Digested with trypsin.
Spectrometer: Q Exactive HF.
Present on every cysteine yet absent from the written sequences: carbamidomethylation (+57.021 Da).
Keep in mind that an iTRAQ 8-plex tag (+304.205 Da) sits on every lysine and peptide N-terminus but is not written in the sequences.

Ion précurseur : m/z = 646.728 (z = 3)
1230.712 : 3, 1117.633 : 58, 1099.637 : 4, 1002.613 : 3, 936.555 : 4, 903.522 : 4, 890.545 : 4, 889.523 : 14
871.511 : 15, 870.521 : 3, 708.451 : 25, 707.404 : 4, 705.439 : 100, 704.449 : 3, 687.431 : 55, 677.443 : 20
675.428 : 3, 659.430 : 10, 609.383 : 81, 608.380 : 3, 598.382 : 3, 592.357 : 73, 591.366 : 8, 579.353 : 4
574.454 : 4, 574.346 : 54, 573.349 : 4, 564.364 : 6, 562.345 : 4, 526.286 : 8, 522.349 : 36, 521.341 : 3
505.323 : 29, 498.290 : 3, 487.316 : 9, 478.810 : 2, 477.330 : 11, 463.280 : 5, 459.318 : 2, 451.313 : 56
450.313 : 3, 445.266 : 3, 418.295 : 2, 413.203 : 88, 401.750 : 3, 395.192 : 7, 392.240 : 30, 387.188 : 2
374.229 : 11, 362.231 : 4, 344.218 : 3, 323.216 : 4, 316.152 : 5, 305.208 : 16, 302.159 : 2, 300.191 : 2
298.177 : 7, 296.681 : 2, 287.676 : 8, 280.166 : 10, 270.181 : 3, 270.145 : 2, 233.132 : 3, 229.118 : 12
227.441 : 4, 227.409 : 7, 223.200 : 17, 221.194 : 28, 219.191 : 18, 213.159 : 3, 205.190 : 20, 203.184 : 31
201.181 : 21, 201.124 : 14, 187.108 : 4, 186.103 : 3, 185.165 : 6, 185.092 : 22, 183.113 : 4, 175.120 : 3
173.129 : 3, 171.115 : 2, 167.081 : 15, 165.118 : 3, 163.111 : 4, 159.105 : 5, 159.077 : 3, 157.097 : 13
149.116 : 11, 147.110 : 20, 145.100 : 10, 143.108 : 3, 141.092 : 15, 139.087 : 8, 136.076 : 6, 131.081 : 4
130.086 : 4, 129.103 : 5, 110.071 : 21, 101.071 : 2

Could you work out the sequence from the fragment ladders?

The precursor at m/z 646.728 with charge 3+ has a neutral mass of 1937.162 Da.

Take water plus a proton (19.018) as the start and read the y series from the C-terminus:
y1 451.313: +432.295 = K(+304.21)
y2 522.349: +71.036 = A
y3 609.383: +87.034 = S
y4 708.451: +99.068 = V
y6 936.555: +228.104 = a gap that could be D + L/I, or E + V, or M + P, or N + N
MH+ exceeds the last y ion by 1001.61, corresponding to a gap that this step does not resolve

b ions read from the N-terminal end; the starting point is a proton (1.007):
b1 392.240: +391.233 = S with the terminal +304.21
b2 505.323: +113.083 = L/I
b3 592.357: +87.034 = S
b4 705.439: +113.082 = L/I
b6 889.523: +184.084 = a gap that could be P + S
b7 1002.613: +113.090 = L/I
b8 1117.633: +115.020 = D
b9 1230.712: +113.079 = L/I

These singly charged ions give only part of the sequence: SLSL[gap 184.084]LDLVSAK. Any L could be I.

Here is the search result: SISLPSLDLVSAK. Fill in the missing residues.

Gap 184.084 -> PS (184.085)
The whole peptide comes to 1937.166 Da, against 1937.162 measured.

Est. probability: 0.99
Annotation:
131.081 → int(SA-CO)
157.097 → int(PS-CO)
159.077 → int(SA)
167.081 → int(PS-H2O)
185.092 → int(PS)
185.165 → int(LV-CO)
187.108 → int(VS)
213.159 → int(LV)
229.118 → int(LD)
296.681 → y3-NH3++
300.191 → int(LVS)
305.208 → whole tag
392.240 → b1
413.203 → int(PSLD)
451.313 → y1
477.330 → a2
487.316 → b2-H2O
505.323 → b2
522.349 → y2
526.286 → int(PSLDL)
564.364 → a3
574.346 → b3-H2O
591.366 → y3-H2O
592.357 → b3
609.383 → y3
677.443 → a4
687.431 → b4-H2O
705.439 → b4
708.451 → y4
871.511 → b6-H2O
889.523 → b6
936.555 → y6
1002.613 → b7
1099.637 → b8-H2O
1117.633 → b8
1230.712 → b9